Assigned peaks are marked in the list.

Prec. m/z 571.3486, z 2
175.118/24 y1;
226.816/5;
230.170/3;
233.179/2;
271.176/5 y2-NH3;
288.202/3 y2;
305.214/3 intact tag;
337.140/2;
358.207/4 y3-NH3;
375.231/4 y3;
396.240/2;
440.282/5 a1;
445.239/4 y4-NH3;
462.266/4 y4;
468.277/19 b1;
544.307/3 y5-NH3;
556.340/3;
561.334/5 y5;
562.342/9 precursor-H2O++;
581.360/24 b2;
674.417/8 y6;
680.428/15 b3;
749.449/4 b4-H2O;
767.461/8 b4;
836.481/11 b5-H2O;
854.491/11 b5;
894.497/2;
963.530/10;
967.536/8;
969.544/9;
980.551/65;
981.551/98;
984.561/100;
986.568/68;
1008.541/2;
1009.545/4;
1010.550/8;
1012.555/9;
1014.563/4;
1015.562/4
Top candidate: (+304.21)-YIVSSLR
Conf.: almost certain, 99%
Runners-up: none
PTMs: a TMTpro tag on the N-terminus; Theoretical neutral mass: 1140.6827 Da; Intensity explained: 30%; Protein: DNA-directed RNA polymerase subunit omega (rpoZ, Q6MMQ7); Position in protein: 45-51; Species: Bdellovibrio bacteriovorus; Neutral mass: 1140.683 Da; Residues the ladder does not order: none

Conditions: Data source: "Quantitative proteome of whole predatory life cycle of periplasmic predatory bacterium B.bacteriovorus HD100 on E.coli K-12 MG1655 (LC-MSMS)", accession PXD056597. The specimen is from Bdellovibrio bacteriovorus HD100. Sample conditions: strain: HD100 and K-12 MG1655; material: cell pellet; genotype: wild type; medium: Ca/HEPES buffer. Enzymatic digestion was performed using trypsin. The experiment used Orbitrap Fusion Lumos as its mass spectrometer.